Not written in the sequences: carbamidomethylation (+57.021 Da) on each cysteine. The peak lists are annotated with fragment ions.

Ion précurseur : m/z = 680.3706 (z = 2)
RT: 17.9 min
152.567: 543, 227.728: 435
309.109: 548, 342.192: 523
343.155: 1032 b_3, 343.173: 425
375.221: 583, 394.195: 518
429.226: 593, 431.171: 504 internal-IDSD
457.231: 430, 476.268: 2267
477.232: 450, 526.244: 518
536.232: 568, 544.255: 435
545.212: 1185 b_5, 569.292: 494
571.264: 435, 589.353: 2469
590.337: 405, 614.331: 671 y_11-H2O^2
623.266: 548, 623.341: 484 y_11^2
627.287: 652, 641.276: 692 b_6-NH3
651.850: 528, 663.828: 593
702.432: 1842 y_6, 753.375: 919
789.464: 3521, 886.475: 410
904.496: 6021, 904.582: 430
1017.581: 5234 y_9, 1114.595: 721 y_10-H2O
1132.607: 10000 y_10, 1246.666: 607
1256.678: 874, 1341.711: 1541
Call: NIDSDITEIVLK (fairly confident, 90%)
Modifications: none
Monoisotopic mass: 1358.7293 Da
Share of listed intensity explained: 43%
Cleavages seen: 5 of 11
Observed mass: 1358.727 Da

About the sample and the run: The digest was prepared with trypsin. Acquired on timsTOF Pro with CID.